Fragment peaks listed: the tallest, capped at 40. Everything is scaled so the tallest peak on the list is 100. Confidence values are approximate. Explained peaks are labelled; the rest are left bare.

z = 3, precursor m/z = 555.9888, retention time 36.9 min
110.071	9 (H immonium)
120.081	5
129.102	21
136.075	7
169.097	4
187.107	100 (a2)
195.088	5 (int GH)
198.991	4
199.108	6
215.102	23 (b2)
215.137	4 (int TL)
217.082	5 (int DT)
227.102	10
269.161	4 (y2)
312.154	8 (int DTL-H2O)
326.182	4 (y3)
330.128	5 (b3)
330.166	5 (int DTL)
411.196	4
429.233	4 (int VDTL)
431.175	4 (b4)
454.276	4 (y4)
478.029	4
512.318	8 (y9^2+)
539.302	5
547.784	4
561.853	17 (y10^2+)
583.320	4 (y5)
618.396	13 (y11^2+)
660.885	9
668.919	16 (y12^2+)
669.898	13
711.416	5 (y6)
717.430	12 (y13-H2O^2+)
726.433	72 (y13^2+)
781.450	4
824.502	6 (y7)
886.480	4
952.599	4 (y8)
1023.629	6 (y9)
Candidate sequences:
1. DVDTLVAKLKEKGHI, 99%
Calculated mass: 1664.9461 Da
Precursor error: -0.9 ppm
Source protein: Electron transfer flavoprotein subunit beta (LOC103518880, A0A1S4EMQ4)
Residues: 89-103
Taxon: Diaphorina citri
Measured neutral mass: 1664.945 Da
Order not fixed by the main ion series: D1-V2, H14-I15

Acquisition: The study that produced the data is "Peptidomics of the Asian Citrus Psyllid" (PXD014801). organism=Diaphorina citri. The study develops methods to extract endogenous peptides from the Asian citrus psyllid, the insect vector of the bacteria causing Huanglongbing, and describes its native peptidome with a focus on candidate neuropeptides. Phenol, chloroform/methanol and TCA/acetone extraction methods were compared. Data were acquired on peptides that had not been treated with a protease. Which instrument? Orbitrap Fusion Lumos.